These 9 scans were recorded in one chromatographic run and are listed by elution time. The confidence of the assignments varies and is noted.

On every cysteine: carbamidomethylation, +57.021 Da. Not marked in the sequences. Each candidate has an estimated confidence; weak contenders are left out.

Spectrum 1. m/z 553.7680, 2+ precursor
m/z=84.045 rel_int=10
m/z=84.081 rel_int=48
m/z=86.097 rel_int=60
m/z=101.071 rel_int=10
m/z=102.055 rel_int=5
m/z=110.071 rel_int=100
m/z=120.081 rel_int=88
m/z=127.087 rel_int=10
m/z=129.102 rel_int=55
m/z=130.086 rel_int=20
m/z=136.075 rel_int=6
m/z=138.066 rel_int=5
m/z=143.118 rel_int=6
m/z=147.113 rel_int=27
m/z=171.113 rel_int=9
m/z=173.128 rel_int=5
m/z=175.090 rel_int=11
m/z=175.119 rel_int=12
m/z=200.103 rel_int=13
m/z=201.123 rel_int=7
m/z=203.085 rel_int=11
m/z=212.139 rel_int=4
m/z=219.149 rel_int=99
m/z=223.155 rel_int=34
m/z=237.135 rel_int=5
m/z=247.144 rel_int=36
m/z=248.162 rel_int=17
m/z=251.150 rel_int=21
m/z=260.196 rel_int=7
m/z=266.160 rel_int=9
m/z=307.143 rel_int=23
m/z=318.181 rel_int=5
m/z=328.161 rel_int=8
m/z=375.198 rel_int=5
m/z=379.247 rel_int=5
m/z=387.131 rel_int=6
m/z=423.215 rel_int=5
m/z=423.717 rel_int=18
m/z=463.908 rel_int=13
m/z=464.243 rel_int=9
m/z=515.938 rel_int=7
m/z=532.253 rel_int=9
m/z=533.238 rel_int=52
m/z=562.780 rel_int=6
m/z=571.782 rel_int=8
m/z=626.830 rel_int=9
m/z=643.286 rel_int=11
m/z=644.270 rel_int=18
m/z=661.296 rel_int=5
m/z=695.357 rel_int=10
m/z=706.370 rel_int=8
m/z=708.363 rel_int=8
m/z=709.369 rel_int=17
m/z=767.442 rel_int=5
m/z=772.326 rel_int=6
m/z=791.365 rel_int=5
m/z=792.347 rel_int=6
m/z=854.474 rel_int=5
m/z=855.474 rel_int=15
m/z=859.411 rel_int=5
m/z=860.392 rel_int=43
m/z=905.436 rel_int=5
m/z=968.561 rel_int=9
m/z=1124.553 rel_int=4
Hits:
  AMINSTNAER: 90%
Calculated monoisotopic mass: 1105.5186 Da; Precursor neutral mass: 1105.521 Da; Residues whose order the peaks leave open: A1-M2, N4-N7, A8-E9
Ions assigned: y1 175.12 | y3 375.20 | y7 791.37 | b2 203.09 | a2 175.09 | immonium E-H2O 84.05 | immonium L/I 86.10 | immonium E 102.06

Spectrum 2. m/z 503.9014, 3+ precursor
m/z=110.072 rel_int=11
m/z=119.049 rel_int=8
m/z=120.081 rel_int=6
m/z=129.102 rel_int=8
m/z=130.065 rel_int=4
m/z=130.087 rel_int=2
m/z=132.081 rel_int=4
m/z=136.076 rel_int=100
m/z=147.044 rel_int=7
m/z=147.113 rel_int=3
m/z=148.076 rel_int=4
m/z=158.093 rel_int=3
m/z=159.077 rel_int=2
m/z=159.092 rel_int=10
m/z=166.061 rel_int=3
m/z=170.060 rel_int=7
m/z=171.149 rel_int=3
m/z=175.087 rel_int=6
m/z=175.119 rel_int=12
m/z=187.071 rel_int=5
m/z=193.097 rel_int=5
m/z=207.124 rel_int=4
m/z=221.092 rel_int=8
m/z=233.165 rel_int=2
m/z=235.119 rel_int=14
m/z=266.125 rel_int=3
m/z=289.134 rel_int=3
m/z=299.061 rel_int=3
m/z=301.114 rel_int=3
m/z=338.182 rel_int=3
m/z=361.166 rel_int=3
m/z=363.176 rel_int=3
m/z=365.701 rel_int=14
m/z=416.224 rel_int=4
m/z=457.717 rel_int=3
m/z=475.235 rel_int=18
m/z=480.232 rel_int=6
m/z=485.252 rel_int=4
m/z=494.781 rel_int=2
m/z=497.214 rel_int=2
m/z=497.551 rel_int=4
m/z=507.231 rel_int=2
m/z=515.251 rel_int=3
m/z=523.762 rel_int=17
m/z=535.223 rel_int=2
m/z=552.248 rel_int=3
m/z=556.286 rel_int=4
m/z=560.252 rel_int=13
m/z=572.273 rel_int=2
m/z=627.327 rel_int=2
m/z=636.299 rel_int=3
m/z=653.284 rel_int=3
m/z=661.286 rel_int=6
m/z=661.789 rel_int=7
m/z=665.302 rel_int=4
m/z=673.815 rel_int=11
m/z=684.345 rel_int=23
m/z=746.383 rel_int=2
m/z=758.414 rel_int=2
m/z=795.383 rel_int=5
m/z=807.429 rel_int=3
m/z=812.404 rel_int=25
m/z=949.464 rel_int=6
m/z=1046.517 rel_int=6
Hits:
  YGENPHQGAAFYR: 99%
Calculated monoisotopic mass: 1508.6797 Da; Precursor neutral mass: 1508.682 Da; Residues whose order the peaks leave open: E3-N4
Ions assigned: y1 175.12 | y2 338.18 | y3 485.25 | y4 556.29 | y5 627.33 | y6 684.35 | y7 812.40 | y8 949.46 | y8(2+) 475.24 | y9 1046.52 | y9(2+) 523.76 | y12(2+) 673.82 | b2 221.09 | y1-NH3 158.09 | y7-NH3 795.38 | y9-NH3(2+) 515.25 | y10-NH3(2+) 572.27 | y11-H2O(2+) 636.30 | y12-NH3(2+) 665.30 | a2 193.10 | internal GE-CO 159.08 | internal GE 187.07 | internal PH-CO 207.12 | internal PH 235.12 | internal HQ 266.13 | internal GEN 301.11 | internal PHQ 363.18 | immonium H 110.07 | immonium F 120.08 | immonium Y 136.08

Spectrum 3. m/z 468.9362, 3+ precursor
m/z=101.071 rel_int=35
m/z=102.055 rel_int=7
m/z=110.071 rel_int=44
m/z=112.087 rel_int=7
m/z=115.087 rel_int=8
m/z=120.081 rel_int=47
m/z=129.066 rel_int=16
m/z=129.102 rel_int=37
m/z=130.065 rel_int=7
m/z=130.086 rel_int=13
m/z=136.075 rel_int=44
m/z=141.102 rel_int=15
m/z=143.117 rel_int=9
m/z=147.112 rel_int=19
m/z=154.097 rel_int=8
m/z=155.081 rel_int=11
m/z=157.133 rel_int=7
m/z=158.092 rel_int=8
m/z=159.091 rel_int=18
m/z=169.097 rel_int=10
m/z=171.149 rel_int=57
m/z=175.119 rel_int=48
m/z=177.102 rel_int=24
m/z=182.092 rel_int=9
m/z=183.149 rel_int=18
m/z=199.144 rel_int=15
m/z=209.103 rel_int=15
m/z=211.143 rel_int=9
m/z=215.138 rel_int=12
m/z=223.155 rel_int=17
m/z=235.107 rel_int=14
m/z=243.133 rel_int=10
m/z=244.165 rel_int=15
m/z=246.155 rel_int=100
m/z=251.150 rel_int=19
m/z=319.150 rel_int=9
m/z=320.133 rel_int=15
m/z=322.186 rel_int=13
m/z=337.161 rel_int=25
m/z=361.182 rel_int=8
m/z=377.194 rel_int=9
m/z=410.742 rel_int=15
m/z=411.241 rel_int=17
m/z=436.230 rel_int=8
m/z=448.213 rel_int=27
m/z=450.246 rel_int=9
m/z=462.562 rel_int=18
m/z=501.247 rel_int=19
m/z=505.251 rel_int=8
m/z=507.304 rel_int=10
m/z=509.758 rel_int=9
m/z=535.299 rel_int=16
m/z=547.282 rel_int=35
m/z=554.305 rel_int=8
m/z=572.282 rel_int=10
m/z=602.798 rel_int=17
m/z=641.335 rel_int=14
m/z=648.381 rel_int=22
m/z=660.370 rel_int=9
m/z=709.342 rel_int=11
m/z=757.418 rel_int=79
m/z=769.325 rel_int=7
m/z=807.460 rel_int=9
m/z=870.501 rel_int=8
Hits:
  VVQAHIPIVSDAR: 99%
Calculated monoisotopic mass: 1403.7885 Da; Precursor neutral mass: 1403.787 Da; Residues whose order the peaks leave open: Q3-H5
Ions assigned: y1 175.12 | y2 246.16 | y3 361.18 | y4 448.21 | y5 547.28 | y6 660.37 | y7 757.42 | y8 870.50 | b2 199.14 | b5 535.30 | b6 648.38 | y1-NH3 158.09 | a2 171.15 | a5 507.30 | internal AHI 322.19 | internal QAH 337.16 | internal VQAH 436.23 | internal QAHI 450.25 | immonium Q 101.07 | immonium H 110.07 | immonium R-NH3 112.09

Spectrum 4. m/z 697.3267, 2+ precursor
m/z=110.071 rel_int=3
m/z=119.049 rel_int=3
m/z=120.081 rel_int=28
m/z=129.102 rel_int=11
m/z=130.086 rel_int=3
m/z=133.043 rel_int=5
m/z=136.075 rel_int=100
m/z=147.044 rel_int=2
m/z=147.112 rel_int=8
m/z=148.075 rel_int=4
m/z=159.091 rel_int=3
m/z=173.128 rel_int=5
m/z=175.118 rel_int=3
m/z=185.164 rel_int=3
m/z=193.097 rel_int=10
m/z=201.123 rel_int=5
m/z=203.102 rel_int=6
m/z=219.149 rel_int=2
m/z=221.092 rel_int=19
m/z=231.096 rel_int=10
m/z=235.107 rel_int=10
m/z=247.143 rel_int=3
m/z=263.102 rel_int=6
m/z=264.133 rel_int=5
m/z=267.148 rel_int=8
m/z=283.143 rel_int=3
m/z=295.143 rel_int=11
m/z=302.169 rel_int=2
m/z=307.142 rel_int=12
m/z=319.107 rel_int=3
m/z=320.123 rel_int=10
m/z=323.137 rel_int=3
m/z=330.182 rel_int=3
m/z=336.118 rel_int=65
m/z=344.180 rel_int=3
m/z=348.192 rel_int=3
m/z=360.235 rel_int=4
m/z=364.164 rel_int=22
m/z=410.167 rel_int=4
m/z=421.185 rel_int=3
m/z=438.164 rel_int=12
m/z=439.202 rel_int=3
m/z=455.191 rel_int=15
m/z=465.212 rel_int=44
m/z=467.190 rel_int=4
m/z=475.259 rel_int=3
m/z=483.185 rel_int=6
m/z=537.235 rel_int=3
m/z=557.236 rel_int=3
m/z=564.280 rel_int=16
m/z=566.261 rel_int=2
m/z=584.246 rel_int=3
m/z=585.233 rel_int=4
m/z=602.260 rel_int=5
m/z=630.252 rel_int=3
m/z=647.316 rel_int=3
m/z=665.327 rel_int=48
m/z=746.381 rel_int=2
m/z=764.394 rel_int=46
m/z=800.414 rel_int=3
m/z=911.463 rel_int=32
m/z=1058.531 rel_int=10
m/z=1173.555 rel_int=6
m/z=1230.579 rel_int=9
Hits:
  YGDFFVTVTGCK: 99%
Calculated monoisotopic mass: 1392.6384 Da; Precursor neutral mass: 1392.639 Da; Residues whose order the peaks leave open: none
Ions assigned: y1 147.11 | y2 307.14 | y3 364.16 | y4 465.21 | y5 564.28 | y6 665.33 | y7 764.39 | y8 911.46 | y9 1058.53 | y10 1173.56 | y11 1230.58 | b2 221.09 | b3 336.12 | b4 483.19 | b5 630.25 | y1-H2O 129.10 | y1-NH3 130.09 | y6-H2O 647.32 | y7-H2O 746.38 | a2 193.10 | a4 455.19 | a5 602.26 | internal VT-CO 173.13 | internal VT 201.12 | internal FV-CO 219.15 | internal DF-CO 235.11 | internal FV 247.14 | internal DF 263.10 | internal FF-CO 267.15 | internal FF 295.14 | internal TVT 302.17 | internal TGC 319.11 | internal GDF 320.12 | internal FVT-H2O 330.18 | internal FVT 348.19 | internal DFF 410.17 | internal GDFF 467.19 | immonium F 120.08 | immonium C(cam) 133.04 | immonium Y 136.08

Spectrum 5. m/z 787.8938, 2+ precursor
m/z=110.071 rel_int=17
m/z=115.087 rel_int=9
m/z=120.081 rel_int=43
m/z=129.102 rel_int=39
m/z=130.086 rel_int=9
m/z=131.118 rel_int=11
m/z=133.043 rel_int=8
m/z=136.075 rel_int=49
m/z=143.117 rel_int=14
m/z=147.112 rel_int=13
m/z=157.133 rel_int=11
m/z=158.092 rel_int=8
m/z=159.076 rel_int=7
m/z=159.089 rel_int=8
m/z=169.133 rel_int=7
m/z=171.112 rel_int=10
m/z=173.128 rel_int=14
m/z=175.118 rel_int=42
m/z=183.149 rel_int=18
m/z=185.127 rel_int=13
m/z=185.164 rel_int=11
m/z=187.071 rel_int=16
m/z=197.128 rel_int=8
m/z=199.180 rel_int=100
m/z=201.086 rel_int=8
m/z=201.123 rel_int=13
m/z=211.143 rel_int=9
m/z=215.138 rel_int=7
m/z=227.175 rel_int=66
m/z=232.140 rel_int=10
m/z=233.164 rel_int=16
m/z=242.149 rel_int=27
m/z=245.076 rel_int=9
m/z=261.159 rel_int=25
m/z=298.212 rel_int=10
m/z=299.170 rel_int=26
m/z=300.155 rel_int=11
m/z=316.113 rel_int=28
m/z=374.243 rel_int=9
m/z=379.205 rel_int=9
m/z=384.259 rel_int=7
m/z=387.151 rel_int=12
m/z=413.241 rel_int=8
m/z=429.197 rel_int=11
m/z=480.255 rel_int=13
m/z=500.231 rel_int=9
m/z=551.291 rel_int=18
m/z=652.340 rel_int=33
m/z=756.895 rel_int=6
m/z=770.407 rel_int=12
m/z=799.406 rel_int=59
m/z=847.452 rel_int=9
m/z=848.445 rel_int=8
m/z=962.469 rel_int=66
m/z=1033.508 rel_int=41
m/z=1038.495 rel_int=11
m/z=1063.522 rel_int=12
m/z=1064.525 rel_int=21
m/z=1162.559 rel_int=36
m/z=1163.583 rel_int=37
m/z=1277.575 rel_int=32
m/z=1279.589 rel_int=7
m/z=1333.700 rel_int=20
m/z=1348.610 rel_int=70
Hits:
  ILADEAYFTATFGR: 99%
Calculated monoisotopic mass: 1573.7777 Da; Precursor neutral mass: 1573.773 Da; Residues whose order the peaks leave open: none
Ions assigned: y1 175.12 | y2 232.14 | y3 379.21 | y4 480.26 | y5 551.29 | y6 652.34 | y7 799.41 | y8 962.47 | y9 1033.51 | y10 1162.56 | y11 1277.58 | y12 1348.61 | b2 227.18 | b3 298.21 | b4 413.24 | y1-NH3 158.09 | a2 199.18 | internal LA-CO 157.13 | internal AD-CO 159.08 | internal LA 185.13 | internal AD 187.07 | internal EA 201.09 | internal DE 245.08 | internal LAD 300.16 | internal ADE 316.11 | internal ADEA 387.15 | internal LADE 429.20 | immonium F 120.08 | immonium Y 136.08

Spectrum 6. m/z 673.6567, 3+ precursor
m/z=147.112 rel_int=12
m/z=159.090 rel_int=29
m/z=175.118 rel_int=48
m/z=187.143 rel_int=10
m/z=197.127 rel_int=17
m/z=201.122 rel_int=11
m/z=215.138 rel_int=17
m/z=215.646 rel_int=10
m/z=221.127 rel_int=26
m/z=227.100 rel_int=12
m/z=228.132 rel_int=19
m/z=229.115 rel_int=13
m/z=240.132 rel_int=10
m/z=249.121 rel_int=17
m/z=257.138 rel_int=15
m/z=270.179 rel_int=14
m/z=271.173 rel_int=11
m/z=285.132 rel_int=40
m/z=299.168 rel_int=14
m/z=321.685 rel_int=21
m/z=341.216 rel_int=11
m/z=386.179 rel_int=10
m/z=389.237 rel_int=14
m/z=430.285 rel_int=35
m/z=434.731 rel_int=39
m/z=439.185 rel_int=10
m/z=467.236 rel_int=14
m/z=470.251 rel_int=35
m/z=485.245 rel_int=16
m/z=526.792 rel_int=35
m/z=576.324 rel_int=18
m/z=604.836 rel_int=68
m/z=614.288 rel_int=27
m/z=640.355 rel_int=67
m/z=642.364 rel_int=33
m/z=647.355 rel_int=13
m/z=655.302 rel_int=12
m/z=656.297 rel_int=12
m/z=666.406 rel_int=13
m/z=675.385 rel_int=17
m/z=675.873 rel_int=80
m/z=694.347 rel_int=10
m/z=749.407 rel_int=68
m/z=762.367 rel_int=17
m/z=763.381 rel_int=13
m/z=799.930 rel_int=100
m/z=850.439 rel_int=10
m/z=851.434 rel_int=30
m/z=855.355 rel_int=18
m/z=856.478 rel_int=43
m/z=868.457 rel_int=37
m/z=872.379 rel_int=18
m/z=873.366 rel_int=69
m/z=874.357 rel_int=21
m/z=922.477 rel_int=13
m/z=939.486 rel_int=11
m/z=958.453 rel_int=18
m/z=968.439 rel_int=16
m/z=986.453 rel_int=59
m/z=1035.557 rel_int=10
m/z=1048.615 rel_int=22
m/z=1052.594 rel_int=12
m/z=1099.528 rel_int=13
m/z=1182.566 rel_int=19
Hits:
  QGTTSPTVEDELDAWLEK: 60%
Precursor neutral mass: 2017.948 Da
Ions assigned: y1 147.11 | y3 389.24 | b7-H2O 655.30 | b7-NH3 656.30 | immonium W 159.09

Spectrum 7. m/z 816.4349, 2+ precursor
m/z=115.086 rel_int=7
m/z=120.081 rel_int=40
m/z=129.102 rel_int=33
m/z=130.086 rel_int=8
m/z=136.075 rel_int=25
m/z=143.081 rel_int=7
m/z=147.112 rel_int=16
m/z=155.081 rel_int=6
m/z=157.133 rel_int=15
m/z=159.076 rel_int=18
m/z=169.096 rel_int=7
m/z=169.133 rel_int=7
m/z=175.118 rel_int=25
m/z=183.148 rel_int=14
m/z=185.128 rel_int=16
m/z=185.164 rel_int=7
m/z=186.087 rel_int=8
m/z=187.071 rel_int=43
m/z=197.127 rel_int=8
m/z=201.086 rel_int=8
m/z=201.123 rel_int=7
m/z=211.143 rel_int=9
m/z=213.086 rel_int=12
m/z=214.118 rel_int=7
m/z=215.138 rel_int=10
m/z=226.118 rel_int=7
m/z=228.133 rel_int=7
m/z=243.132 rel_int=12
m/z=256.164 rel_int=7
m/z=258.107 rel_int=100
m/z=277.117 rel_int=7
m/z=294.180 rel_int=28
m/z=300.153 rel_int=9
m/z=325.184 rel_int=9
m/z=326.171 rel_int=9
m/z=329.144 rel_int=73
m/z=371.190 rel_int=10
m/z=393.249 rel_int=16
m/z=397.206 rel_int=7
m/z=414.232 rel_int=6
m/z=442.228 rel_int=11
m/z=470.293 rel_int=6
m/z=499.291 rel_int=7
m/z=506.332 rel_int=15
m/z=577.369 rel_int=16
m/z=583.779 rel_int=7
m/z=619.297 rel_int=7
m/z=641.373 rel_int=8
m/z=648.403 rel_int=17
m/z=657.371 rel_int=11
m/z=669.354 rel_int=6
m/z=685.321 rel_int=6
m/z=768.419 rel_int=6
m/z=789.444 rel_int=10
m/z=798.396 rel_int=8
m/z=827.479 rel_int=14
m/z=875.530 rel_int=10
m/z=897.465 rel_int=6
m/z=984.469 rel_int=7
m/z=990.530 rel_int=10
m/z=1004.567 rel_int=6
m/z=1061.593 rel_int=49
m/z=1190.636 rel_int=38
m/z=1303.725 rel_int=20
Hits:
  DAAALEGENLAALVFK: 99%
Calculated monoisotopic mass: 1630.8566 Da; Precursor neutral mass: 1630.855 Da; Residues whose order the peaks leave open: D1-A2, N9-L10
Ions assigned: y1 147.11 | y2 294.18 | y3 393.25 | y4 506.33 | y5 577.37 | y6 648.40 | y8 875.53 | y9 1004.57 | y10 1061.59 | y11 1190.64 | y12 1303.73 | b2 187.07 | b3 258.11 | b4 329.14 | b5 442.23 | y1-H2O 129.10 | y1-NH3 130.09 | a2 159.08 | a5 414.23 | internal AA-CO 115.09 | internal AA 143.08 | internal AL-CO 157.13 | internal AL 185.13 | internal AAA 214.12 | internal LE-CO 215.14 | internal NL 228.13 | internal LE 243.13 | internal AAL 256.16 | internal LEG 300.15 | internal ALEG 371.19 | immonium F 120.08

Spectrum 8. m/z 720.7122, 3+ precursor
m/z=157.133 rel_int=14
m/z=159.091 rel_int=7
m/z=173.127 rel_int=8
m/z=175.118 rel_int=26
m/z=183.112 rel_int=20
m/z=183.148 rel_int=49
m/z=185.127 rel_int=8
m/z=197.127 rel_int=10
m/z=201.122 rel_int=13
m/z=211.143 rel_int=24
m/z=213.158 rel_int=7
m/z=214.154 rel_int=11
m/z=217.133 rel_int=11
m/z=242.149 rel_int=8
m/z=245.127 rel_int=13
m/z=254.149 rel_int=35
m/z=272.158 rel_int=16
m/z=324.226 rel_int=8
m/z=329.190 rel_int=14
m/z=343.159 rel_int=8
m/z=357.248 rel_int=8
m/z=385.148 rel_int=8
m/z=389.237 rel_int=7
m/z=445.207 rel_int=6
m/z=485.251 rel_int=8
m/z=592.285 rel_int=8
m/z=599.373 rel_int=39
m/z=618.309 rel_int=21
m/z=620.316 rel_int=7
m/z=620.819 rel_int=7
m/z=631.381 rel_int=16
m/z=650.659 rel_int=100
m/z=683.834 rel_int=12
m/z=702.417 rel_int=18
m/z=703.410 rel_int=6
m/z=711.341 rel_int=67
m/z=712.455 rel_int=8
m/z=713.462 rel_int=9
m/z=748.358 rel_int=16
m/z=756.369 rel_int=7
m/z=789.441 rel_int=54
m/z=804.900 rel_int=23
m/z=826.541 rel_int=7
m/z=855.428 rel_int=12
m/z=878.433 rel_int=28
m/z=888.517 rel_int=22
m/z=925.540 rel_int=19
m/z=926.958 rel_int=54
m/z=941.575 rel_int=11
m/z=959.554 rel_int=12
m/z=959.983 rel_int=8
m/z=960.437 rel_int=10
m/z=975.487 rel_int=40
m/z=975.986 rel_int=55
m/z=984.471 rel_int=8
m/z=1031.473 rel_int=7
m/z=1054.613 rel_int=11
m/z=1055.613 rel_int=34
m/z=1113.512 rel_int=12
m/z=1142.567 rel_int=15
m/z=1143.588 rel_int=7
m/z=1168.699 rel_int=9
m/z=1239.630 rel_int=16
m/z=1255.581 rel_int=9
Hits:
  PLPPFIEALAERDPEFYR: 99%
Calculated monoisotopic mass: 2159.1051 Da; Precursor neutral mass: 2159.115 Da; Residues whose order the peaks leave open: P1-L2, A8-D13, P14-E15, F16-Y17
Ions assigned: y1 175.12 | y3 485.25 | y5 711.34 | y11(2+) 683.83 | y12(2+) 748.36 | y13(2+) 804.90 | y14(2+) 878.43 | y15(2+) 926.96 | y15(3+) 618.31 | y16(2+) 975.49 | y16(3+) 650.66 | b2 211.14 | a2 183.15 | y16(2+) iso1 975.99

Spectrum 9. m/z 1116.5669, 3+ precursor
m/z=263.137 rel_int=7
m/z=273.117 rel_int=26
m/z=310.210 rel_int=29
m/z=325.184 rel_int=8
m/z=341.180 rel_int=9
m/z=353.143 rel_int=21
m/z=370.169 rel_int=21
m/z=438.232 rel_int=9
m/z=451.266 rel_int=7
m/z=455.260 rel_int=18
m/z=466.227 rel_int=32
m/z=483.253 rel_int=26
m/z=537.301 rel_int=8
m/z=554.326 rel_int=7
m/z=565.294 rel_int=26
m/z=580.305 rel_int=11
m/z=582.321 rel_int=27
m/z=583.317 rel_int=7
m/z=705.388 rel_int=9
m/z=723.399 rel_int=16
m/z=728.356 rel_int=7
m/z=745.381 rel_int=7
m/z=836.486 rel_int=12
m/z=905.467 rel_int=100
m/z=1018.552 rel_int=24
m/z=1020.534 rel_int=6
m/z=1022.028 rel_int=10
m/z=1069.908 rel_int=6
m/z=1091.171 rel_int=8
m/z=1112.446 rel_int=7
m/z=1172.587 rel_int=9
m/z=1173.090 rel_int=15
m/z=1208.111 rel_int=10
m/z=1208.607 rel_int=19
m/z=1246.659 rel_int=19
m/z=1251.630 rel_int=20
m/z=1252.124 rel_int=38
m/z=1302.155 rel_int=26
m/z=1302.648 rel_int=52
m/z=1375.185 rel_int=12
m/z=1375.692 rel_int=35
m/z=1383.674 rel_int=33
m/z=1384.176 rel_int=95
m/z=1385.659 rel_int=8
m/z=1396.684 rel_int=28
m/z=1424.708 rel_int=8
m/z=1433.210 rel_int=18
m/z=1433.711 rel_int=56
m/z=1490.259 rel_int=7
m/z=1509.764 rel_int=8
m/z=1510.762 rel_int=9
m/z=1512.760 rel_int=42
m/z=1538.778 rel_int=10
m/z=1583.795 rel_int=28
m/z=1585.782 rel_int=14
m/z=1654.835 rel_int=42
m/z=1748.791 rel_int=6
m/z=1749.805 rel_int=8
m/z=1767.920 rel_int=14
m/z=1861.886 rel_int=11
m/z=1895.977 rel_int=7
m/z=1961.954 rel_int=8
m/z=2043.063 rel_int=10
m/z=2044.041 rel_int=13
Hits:
  TGNPIVYTSADSVFQIAAHEEVIPVEELYR: 99%
Calculated monoisotopic mass: 3346.6721 Da; Precursor neutral mass: 3346.679 Da; Residues whose order the peaks leave open: T1-N3, D11-V13, E21-V22, P24-E26, L28-R30
Ions assigned: y3 451.27 | y4 580.31 | y7 905.47 | y8 1018.55 | y10 1246.66 | y11 1375.69 | y12 1512.76 | y13 1583.80 | y14 1654.84 | y15 1767.92 | y16 1895.98 | y17(2+) 1022.03 | y20(2+) 1172.59 | y21(2+) 1208.11 | y22(2+) 1251.63 | y23(2+) 1302.16 | y24(2+) 1383.67 | y25(2+) 1433.21 | b3 273.12 | b4 370.17 | b5 483.25 | b6 582.32 | b7 745.38 | y25-NH3(2+) 1424.71 | b4-NH3 353.14 | b5-NH3 466.23 | b6-NH3 565.29 | b7-NH3 728.36 | a5 455.26 | a6 554.33 | internal VY 263.14 | internal PIV 310.21 | internal NPI 325.18 | y20(2+) iso1 1173.09 | y21(2+) iso1 1208.61 | y22(2+) iso1 1252.12 | y23(2+) iso1 1302.65 | y24(2+) iso1 1384.18 | y25(2+) iso1 1433.71

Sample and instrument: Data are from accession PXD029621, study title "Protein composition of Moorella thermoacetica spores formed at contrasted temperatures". Sample from Moorella thermoacetica ATCC 39073. Sample conditions: strain: ATCC 39073; material: spores; treatment: sporulation at 55 °C; medium: meat liver agar; extract: total spore protein extract. The peptides result from digestion with trypsin. Spectra were recorded on Exactive Plus using HCD fragmentation.